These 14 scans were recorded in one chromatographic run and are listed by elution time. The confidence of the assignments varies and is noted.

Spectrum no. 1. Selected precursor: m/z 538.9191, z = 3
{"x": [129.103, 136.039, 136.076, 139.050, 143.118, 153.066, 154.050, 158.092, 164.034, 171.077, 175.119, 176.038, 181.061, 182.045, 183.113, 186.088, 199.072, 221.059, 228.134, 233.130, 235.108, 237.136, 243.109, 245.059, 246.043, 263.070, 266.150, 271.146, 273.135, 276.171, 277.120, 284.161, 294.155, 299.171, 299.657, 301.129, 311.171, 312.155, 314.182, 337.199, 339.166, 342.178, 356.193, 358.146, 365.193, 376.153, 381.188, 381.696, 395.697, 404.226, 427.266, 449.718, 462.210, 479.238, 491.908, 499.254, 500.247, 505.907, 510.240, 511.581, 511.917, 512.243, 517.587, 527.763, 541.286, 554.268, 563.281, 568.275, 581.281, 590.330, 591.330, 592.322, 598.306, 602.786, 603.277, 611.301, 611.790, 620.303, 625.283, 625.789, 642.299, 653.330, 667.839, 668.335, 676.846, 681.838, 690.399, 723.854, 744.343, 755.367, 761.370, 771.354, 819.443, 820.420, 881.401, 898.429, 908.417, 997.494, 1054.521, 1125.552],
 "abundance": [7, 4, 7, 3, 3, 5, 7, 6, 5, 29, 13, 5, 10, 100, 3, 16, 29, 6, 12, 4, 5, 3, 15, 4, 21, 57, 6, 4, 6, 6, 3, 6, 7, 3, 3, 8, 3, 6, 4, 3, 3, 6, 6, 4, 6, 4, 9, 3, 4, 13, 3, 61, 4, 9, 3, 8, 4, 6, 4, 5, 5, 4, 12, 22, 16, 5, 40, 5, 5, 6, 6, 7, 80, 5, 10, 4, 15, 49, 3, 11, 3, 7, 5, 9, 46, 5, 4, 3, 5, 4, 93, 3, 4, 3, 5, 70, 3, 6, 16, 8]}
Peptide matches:
#1 DM(+15.99)LNAGVHYGHQTR	very strong, 99%
What each peak is: y1 +R at 175.12, y2 +T at 276.17, y3 +Q at 404.23, y4 +H at 541.29, y4++ at 271.15, y5 +G at 598.31, y5++ at 299.66, y6 +Y at 761.37, y6++ at 381.19, y7 +H at 898.43, y7++ at 449.72, y8 +V at 997.49, y8++ at 499.25, y9 +G at 1054.52, y9++ at 527.76, y10 +A at 1125.55, y10++ at 563.28, y11++ +N at 620.30, y12++ +L at 676.85, b2 +DM(+15.99) at 263.07, b3 +L at 376.15, y1-NH3 at 158.09, y5-NH3 at 581.28, y6-NH3 at 744.34, y7-NH3 at 881.40, y11-H2O++ at 611.30, y11-NH3++ at 611.79, y12-H2O++ at 667.84, y12-NH3++ at 668.34, b2-CH4SO at 199.07, b2-H2O at 245.06, b3-CH4SO at 312.16, b3-H2O at 358.15, b7-CH4SO at 653.33, precursor-CH4SO+++ at 517.59, internal NA at 186.09, internal LN at 228.13, internal VH at 237.14, internal NAG at 243.11, internal HY-CO at 273.14, internal GVH at 294.16, internal LNA at 299.17, internal HY at 301.13, internal NAGV at 342.18, internal LNAG at 356.19, internal AGVH at 365.19, imm Y at 136.08

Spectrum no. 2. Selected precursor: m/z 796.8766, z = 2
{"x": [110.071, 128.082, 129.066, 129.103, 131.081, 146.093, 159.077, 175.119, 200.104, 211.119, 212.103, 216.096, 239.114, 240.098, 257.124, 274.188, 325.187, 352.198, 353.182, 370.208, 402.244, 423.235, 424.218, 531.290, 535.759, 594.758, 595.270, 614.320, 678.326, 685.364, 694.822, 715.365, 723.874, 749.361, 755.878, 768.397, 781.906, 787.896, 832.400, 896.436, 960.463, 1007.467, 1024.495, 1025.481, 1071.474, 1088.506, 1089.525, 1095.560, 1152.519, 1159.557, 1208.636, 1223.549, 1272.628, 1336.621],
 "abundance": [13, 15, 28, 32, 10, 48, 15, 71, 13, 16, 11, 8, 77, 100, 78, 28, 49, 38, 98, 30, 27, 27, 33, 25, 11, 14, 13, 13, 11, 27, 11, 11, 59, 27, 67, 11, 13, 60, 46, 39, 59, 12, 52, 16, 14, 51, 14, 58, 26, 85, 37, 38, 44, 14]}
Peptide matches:
#1 QQIAQQM(+15.99)AM(+15.99)EQVR	very strong, 99%
What each peak is: y1 +R at 175.12, y2 +V at 274.19, y3 +Q at 402.24, y4 +E at 531.29, y5 +M(+15.99) at 678.33, y6 +A at 749.36, y9 +QQM(+15.99) at 1152.52, y10 +A at 1223.55, y11 +I at 1336.62, b2 +QQ at 257.12, b3 +I at 370.21, y6-CH4SO at 685.36, y7-CH4SO at 832.40, y8-CH4SO at 960.46, y10-CH4SO at 1159.56, b2-H2O at 239.11, b2-NH3 at 240.10, b3-H2O at 352.20, b3-NH3 at 353.18, b4-H2O at 423.24, b4-NH3 at 424.22, internal AQ at 200.10

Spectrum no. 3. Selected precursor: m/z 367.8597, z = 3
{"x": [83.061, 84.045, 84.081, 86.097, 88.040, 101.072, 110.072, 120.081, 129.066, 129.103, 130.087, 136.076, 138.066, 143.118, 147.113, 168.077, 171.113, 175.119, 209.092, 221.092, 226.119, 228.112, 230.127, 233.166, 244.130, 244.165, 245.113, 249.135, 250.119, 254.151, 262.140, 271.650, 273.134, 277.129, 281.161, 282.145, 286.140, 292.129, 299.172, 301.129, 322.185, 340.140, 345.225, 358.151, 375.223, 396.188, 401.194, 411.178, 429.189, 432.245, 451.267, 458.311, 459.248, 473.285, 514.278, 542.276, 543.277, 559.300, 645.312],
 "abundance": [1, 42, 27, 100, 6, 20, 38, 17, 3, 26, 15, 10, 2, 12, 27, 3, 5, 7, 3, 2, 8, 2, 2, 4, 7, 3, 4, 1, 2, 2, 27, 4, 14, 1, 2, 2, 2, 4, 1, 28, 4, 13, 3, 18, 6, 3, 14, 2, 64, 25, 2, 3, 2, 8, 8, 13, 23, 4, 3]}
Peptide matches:
#1 HYGALQGLDK	very strong, 99%
What each peak is: y1 +K at 147.11, y2 +D at 262.14, y3 +L at 375.22, y4 +G at 432.25, b2 +HY at 301.13, b3 +G at 358.15, b4 +A at 429.19, b5 +L at 542.28, y1-H2O at 129.10, y1-NH3 at 130.09, y2-H2O at 244.13, y2-NH3 at 245.11, y5-NH3 at 543.28, y5-H2O++ at 271.65, b3-H2O at 340.14, b4-H2O at 411.18, a2 at 273.13, a4 at 401.19, a5 at 514.28, internal GA at 129.07, internal GL-CO at 143.12, internal GL at 171.11, internal YG at 221.09, internal GLD at 286.14, internal YGA at 292.13, internal LQG at 299.17, imm Q-NH3 at 84.05, imm K-NH3 at 84.08, imm L/I at 86.10, imm D at 88.04, imm Q at 101.07, imm H at 110.07, imm Y at 136.08

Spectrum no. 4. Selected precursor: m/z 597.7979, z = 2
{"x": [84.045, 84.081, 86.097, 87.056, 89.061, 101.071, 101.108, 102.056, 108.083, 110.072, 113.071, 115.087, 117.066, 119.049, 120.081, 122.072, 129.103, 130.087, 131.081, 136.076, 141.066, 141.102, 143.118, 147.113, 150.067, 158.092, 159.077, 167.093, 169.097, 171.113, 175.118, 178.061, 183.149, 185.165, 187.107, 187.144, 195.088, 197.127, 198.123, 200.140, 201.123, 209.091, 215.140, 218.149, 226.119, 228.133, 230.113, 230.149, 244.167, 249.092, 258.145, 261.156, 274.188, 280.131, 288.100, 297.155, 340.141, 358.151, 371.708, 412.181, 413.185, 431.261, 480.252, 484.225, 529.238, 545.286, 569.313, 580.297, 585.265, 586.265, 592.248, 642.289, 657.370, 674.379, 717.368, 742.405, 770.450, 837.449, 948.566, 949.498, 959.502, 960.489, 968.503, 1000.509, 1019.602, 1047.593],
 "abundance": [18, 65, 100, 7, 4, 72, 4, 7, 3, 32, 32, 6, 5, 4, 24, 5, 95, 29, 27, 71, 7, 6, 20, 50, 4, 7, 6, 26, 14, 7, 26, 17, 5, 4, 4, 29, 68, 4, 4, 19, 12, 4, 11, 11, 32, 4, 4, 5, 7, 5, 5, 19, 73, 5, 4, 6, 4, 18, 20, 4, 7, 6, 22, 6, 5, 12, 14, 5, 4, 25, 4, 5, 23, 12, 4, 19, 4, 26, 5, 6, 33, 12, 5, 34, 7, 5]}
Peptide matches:
#1 GHYYAITDVR	strong, 85%
What each peak is: y1 +R at 175.12, y2 +V at 274.19, y6 at 674.38, y7 +Y at 837.45, y8 +Y at 1000.51, b2 +GH at 195.09, b3 +Y at 358.15, b5 +YA at 592.25, y1-NH3 at 158.09, b3-H2O at 340.14, a2 at 167.09, imm L/I at 86.10, imm H at 110.07, imm Y at 136.08

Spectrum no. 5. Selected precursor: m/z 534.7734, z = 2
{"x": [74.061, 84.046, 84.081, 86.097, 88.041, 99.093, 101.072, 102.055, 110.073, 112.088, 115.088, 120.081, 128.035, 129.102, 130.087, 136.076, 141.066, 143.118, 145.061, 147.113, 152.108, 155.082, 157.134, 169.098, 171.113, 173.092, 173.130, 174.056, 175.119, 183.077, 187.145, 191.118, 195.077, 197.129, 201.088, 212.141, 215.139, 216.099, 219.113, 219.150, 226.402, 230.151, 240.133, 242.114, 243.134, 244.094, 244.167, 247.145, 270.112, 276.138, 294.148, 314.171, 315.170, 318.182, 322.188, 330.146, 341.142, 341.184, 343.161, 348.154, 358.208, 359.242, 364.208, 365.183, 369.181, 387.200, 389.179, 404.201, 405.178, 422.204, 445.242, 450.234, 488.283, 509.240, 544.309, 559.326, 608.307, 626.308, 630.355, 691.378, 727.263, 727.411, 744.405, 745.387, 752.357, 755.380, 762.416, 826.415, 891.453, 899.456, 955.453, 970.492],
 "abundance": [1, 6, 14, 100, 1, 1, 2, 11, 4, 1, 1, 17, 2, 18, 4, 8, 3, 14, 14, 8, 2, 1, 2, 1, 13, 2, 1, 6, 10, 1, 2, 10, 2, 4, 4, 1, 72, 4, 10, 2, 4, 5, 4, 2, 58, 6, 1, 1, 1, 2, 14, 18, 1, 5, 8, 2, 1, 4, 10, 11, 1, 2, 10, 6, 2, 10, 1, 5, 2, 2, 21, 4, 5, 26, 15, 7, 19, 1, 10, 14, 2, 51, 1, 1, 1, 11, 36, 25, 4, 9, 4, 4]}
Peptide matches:
#1 LEAFVSQM(+15.99)K	very strong, 99%
What each peak is: y1 +K at 147.11, y2 +M(+15.99) at 294.15, y3 +Q at 422.20, y4 +S at 509.24, y5 +V at 608.31, y6 +F at 755.38, y7 +A at 826.42, y8 +E at 955.45, b2 +LE at 243.13, b3 +A at 314.17, y1-H2O at 129.10, y1-NH3 at 130.09, y2-CH4SO at 230.15, y2-H2O at 276.14, y3-CH4SO at 358.21, y3-NH3 at 405.18, y4-CH4SO at 445.24, y5-CH4SO at 544.31, y6-CH4SO at 691.38, y7-CH4SO at 762.42, y8-CH4SO at 891.45, a2 at 215.14, internal EA-CO at 173.09, internal EA-H2O at 183.08, internal AF-CO at 191.12, internal EA at 201.09, internal SQ at 216.10, internal AF at 219.11, internal FV-CO at 219.15, internal FV at 247.15, internal AFV at 318.18, internal EAF-H2O at 330.15, internal EAF at 348.15, imm E-H2O at 84.05, imm K-NH3 at 84.08, imm L/I at 86.10, imm Q at 101.07, imm E at 102.06, imm F at 120.08

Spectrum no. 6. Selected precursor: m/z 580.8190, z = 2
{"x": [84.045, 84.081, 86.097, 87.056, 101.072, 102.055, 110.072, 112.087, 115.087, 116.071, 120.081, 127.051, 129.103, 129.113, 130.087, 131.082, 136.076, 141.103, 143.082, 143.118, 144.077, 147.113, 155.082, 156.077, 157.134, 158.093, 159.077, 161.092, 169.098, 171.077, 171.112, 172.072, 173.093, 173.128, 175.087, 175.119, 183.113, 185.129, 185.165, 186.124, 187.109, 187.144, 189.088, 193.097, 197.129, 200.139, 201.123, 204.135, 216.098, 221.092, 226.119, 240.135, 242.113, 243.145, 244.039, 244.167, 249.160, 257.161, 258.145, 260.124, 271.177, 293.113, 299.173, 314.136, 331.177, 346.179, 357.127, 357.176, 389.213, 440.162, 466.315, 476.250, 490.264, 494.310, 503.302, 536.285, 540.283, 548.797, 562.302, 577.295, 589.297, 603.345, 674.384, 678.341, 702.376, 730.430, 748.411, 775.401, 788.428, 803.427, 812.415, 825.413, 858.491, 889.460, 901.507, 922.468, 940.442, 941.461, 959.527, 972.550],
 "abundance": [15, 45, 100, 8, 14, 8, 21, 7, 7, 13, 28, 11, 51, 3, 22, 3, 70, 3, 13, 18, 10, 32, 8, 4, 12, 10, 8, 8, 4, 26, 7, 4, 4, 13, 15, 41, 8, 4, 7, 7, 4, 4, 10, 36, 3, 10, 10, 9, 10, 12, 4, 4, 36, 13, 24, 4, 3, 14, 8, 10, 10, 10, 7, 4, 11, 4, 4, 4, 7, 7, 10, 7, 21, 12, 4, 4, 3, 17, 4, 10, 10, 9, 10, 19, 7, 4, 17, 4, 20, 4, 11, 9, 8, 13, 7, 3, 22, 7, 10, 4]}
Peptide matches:
#1 STALNALTNQK	very strong, 99%
What each peak is: y1 +K at 147.11, y3 +NQ at 389.21, y4 +T at 490.26, y5 +L at 603.35, y6 +A at 674.38, y7 +N at 788.43, y8 +L at 901.51, y9 +A at 972.55, b2 +ST at 189.09, b3 +A at 260.12, y1-H2O at 129.10, y1-NH3 at 130.09, y2-H2O at 257.16, y2-NH3 at 258.15, b2-H2O at 171.08, b3-H2O at 242.11, b6-H2O at 540.28, a2 at 161.09, internal ALN at 299.17, imm Q-NH3 at 84.05, imm K-NH3 at 84.08, imm L/I at 86.10, imm N at 87.06, imm Q at 101.07

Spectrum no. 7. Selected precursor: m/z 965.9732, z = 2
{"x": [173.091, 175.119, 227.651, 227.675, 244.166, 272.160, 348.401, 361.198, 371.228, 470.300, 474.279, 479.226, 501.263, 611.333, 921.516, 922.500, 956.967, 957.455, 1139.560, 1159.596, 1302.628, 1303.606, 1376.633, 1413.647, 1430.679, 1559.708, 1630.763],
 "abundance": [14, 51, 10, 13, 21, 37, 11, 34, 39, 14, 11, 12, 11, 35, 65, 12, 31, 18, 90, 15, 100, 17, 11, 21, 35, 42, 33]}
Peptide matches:
#1 KATAEQYGDEQVHIWR	very strong, 99%
What each peak is: y1 +R at 175.12, y2 +W at 361.20, y3 +I at 474.28, y4 +H at 611.33, y9 at 1139.56, y10 +Y at 1302.63, y11 +Q at 1430.68, y12 +E at 1559.71, y13 +A at 1630.76, b5 at 501.26, y11-NH3 at 1413.65, b12-NH3 at 1303.61, precursor-H2O++ at 956.97, precursor-NH3++ at 957.46, internal AT at 173.09

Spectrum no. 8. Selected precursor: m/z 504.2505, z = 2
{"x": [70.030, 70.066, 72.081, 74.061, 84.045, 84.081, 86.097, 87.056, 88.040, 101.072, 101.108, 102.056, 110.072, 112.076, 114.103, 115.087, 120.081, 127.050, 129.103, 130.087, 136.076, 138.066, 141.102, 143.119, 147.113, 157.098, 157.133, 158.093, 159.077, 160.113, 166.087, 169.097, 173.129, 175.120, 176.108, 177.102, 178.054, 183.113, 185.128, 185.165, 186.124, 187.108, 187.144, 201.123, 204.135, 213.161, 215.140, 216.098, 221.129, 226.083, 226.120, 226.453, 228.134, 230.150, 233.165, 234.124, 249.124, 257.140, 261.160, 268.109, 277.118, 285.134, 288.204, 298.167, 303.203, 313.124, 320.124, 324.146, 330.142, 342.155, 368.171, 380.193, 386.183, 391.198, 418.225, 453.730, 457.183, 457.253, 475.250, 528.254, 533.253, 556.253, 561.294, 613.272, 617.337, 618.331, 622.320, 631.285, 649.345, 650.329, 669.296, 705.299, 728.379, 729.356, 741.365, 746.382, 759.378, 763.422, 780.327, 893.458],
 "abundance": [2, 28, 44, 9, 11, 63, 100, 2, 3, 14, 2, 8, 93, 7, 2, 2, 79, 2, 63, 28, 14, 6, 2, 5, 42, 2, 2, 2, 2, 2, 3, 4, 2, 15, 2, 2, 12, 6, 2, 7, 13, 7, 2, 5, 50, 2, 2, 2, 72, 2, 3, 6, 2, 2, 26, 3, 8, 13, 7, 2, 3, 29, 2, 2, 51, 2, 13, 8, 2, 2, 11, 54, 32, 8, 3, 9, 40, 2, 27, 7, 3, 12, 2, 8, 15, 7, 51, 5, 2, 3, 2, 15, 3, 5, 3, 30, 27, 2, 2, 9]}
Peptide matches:
#1 TFHFGDVGK	very strong, 99%
What each peak is: y1 +K at 147.11, y2 +G at 204.14, y3 +V at 303.20, y5 +GD at 475.25, y6 +F at 622.32, y7 +H at 759.38, y7++ at 380.19, y8++ +F at 453.73, b2 +TF at 249.12, b3 +H at 386.18, b4 +F at 533.25, b6 +GD at 705.30, y1-H2O at 129.10, y1-NH3 at 130.09, y2-H2O at 186.12, y2-NH3 at 187.11, y7-H2O at 741.37, b3-H2O at 368.17, a1 at 74.06, a2 at 221.13, internal VG at 157.10, internal FH-CO at 257.14, internal FH at 285.13, internal FGD at 320.12, internal HFG at 342.16, internal HFGD at 457.18, imm V at 72.08, imm K-NH3 at 84.08, imm D at 88.04, imm K at 101.11, imm H at 110.07, imm F at 120.08

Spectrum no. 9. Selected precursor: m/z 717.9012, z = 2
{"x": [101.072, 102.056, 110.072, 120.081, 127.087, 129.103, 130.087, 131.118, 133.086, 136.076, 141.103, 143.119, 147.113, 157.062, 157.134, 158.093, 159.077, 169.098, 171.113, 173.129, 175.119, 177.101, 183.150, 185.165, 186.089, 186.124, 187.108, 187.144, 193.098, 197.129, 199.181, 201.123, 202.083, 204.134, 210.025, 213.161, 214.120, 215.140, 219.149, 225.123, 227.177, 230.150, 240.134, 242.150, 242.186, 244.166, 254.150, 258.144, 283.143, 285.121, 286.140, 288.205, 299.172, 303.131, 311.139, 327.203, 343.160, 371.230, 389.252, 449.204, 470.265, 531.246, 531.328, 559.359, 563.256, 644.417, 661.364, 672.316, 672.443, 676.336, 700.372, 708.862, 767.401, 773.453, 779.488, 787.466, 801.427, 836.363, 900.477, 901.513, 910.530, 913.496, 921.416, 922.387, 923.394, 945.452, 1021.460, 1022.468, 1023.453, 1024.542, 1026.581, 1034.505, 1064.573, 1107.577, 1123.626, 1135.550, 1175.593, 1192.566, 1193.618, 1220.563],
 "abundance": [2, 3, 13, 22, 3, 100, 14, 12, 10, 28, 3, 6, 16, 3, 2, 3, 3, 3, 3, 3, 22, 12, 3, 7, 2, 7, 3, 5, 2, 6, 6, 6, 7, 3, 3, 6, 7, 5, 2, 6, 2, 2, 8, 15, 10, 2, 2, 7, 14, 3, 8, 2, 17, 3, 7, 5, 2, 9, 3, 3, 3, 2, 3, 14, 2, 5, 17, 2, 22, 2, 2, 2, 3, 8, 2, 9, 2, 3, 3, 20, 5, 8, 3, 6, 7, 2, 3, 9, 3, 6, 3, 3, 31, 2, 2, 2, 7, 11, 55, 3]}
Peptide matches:
#1 IKEYNDLGITIR	very strong, 99%
What each peak is: y1 +R at 175.12, y2 +I at 288.21, y3 +T at 389.25, y5 +GI at 559.36, y6 +L at 672.44, y7 +D at 787.47, y8 +N at 901.51, y9 +Y at 1064.57, y10 +E at 1193.62, y11++ +K at 661.36, b2 +IK at 242.19, b3 +E at 371.23, y1-NH3 at 158.09, internal DLG at 286.14, internal NDL at 343.16, imm E at 102.06, imm Y at 136.08

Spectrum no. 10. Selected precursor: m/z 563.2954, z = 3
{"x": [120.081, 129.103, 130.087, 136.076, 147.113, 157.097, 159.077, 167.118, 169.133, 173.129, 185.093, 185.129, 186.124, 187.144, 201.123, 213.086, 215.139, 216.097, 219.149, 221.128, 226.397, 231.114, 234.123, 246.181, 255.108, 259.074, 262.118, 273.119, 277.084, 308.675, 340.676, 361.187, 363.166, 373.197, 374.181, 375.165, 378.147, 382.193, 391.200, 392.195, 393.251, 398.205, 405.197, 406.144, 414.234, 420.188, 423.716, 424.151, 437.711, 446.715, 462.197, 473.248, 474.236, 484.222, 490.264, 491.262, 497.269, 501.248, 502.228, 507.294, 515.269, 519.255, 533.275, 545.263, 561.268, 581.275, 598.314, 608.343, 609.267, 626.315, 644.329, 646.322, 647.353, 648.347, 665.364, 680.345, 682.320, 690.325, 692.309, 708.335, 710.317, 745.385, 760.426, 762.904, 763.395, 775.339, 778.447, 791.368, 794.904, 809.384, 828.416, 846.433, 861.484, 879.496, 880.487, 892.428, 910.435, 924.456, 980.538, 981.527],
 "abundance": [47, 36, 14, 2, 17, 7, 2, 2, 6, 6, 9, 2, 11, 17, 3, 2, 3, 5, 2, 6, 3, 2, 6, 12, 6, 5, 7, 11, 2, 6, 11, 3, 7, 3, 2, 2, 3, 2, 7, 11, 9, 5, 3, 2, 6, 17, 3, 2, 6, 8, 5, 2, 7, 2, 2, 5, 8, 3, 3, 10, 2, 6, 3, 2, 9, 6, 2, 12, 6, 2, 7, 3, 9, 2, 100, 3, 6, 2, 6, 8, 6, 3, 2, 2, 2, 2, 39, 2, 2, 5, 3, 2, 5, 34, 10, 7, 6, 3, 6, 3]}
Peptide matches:
#1 VGKEM(+15.99)FTTLGTNFVK	very strong, 99%
What each peak is: y1 +K at 147.11, y2 +V at 246.18, y3 +F at 393.25, y4 +N at 507.29, y5 +T at 608.34, y6 +G at 665.36, y7 +L at 778.45, y8 +T at 879.50, y9 +T at 980.54, y14++ at 794.90, b2 +VG at 157.10, b4 +KE at 414.23, b5 +M(+15.99) at 561.27, b6 +F at 708.34, b7 +T at 809.38, b7++ at 405.20, b8 +T at 910.44, y1-NH3 at 130.09, y4-NH3 at 490.26, y6-H2O at 647.35, y6-NH3 at 648.35, y7-H2O at 760.43, y8-H2O at 861.48, y14-CH4SO++ at 762.90, b5-CH4SO at 497.27, b6-H2O at 690.33, b7-CH4SO at 745.39, b7-H2O at 791.37, b8-CH4SO at 846.43, b8-H2O at 892.43, b8-H2O++ at 446.72, a2 at 129.10, a5 at 533.28, a6 at 680.35, internal GT at 159.08, internal GK at 186.12, internal TL-CO at 187.14, internal TL at 215.14, internal TN at 216.10, internal NF-CO at 234.12, internal GTN-H2O at 255.11, internal EM(+15.99)-H2O at 259.07, internal NF at 262.12, internal GTN at 273.12, internal EM(+15.99) at 277.08, internal NFV at 361.19, internal TNF at 363.17, internal EM(+15.99)F-H2O at 406.14, internal GTNF at 420.19, internal EM(+15.99)F at 424.15, imm F at 120.08

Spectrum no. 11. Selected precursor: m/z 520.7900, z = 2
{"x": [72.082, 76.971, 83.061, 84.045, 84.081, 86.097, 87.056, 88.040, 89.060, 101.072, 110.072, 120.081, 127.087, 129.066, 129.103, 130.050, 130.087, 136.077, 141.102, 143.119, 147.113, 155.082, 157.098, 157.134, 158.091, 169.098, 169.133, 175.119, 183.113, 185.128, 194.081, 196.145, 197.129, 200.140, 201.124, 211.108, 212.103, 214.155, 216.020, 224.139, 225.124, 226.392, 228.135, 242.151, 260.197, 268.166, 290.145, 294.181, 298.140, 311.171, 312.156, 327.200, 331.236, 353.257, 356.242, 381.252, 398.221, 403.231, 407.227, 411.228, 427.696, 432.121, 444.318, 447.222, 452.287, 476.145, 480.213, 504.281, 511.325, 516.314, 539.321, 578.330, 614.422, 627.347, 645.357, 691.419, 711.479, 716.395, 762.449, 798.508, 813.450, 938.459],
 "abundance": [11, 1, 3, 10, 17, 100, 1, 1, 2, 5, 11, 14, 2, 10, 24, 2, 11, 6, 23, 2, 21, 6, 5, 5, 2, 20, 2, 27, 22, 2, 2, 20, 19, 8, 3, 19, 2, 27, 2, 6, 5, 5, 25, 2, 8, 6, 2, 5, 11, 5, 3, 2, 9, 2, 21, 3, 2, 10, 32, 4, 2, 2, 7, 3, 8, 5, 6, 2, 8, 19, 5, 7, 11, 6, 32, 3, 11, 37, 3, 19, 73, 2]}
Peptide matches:
#1 LNPAELIDR	very strong, 99%
What each peak is: y1 +R at 175.12, y2 +D at 290.15, y3 +I at 403.23, y4 +L at 516.31, y5 +E at 645.36, y6 +A at 716.40, y7 +P at 813.45, y7++ at 407.23, b2 +LN at 228.14, y1-NH3 at 158.09, y5-H2O at 627.35, y7-H2O++ at 398.22, b2-NH3 at 211.11, a2 at 200.14, internal PA-CO at 141.10, internal PA at 169.10, internal NP at 212.10, internal PAE at 298.14, imm E-H2O at 84.05, imm L/I at 86.10, imm N at 87.06, imm D at 88.04

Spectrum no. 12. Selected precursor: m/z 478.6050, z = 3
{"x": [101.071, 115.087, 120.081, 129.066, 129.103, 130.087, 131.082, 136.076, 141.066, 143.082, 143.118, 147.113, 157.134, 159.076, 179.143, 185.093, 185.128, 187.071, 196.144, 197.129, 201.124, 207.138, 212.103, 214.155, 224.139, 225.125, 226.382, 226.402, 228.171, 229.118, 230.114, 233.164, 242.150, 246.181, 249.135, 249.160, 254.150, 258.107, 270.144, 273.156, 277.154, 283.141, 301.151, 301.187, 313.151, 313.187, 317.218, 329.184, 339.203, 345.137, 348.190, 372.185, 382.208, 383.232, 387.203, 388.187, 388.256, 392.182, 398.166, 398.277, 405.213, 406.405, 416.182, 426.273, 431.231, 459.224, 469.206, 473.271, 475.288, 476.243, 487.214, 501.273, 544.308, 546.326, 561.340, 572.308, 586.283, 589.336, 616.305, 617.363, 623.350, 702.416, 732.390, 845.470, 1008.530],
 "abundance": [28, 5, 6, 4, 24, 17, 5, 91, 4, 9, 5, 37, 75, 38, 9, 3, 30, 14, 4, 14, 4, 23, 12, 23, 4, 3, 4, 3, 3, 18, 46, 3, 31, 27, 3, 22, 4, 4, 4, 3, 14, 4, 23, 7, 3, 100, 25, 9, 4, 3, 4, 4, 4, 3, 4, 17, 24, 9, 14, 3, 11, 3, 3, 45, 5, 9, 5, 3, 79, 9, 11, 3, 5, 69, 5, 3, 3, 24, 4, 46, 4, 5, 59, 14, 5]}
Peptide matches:
#1 AIQLYLDAASAAVK	very strong, 99%
What each peak is: y1 +K at 147.11, y2 +V at 246.18, y3 +A at 317.22, y4 +A at 388.26, y5 +S at 475.29, y6 +A at 546.33, y7 +A at 617.36, y8 +D at 732.39, y9 +L at 845.47, y10 +Y at 1008.53, b2 +AI at 185.13, b3 +Q at 313.19, b4 +L at 426.27, b5 +Y at 589.34, b6 +L at 702.42, y1-H2O at 129.10, y1-NH3 at 130.09, y2-H2O at 228.17, b5-NH3 at 572.31, a2 at 157.13, a4 at 398.28, a5 at 561.34, internal AA-CO at 115.09, internal AS-CO at 131.08, internal AS-H2O at 141.07, internal AA at 143.08, internal AS at 159.08, internal DA at 187.07, internal LD-CO at 201.12, internal AAS-H2O at 212.10, internal IQ-CO at 214.16, internal LD at 229.12, internal AAS at 230.11, internal IQ at 242.15, internal LY-CO at 249.16, internal DAA at 258.11, internal LY at 277.15, internal AASA at 301.15, internal SAAV at 329.18, internal YLD at 392.18, internal QLY at 405.21, imm Q at 101.07, imm Y at 136.08

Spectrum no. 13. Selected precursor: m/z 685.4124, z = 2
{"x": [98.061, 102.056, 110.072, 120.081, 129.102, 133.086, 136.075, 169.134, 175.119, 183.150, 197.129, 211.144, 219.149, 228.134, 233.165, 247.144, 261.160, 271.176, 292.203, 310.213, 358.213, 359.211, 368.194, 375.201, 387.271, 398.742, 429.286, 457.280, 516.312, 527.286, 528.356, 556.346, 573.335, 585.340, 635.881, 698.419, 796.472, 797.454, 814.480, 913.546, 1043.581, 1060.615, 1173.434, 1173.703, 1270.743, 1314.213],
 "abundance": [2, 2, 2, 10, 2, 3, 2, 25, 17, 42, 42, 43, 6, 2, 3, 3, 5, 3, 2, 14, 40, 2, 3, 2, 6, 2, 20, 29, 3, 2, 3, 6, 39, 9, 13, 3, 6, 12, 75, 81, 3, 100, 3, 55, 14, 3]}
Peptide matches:
#1 VPLFVQIGEVIR	very strong, 99%
What each peak is: y1 +R at 175.12, y3 +VI at 387.27, y4 +E at 516.31, y5 +G at 573.34, y7 +QI at 814.48, y8 +V at 913.55, y9 +F at 1060.62, y10 +L at 1173.70, y11 +P at 1270.74, y11++ at 635.88, b2 +VP at 197.13, b3 +L at 310.21, b4 +F at 457.28, b5 +V at 556.35, y2-NH3 at 271.18, y7-H2O at 796.47, y7-NH3 at 797.45, y7-H2O++ at 398.74, y9-NH3 at 1043.58, b3-H2O at 292.20, a2 at 169.13, a4 at 429.29, a5 at 528.36, internal PL-CO at 183.15, internal PL at 211.14, internal FV-CO at 219.15, internal VQ at 228.13, internal LF-CO at 233.17, internal FV at 247.14, internal LF at 261.16, internal PLF at 358.21, internal FVQ at 375.20, internal PLFVQ at 585.34, internal PLFVQI at 698.42, imm E at 102.06, imm F at 120.08

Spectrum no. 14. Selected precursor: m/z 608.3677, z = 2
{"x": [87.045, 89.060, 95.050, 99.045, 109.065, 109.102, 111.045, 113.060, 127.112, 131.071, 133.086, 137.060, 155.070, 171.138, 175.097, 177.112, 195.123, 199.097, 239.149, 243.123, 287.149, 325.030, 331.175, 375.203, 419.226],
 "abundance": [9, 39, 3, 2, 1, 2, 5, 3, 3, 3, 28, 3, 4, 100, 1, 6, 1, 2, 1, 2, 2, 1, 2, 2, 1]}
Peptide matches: not identified

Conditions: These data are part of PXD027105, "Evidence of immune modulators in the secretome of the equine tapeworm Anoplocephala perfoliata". Culture supernatant (DMEM, 39 °C, 5 h) centrifuged, filtered, concentrated, SEC-purified into EVs and EV-depleted ESP; EV surface shaved with trypsin (gel-free); EVs/ESP run on 1D SDS-PAGE, gel slices in-gel digested; nanoLC-MS/MS on Q Exactive HF. The protease used was trypsin. Instrument = Q Exactive HF.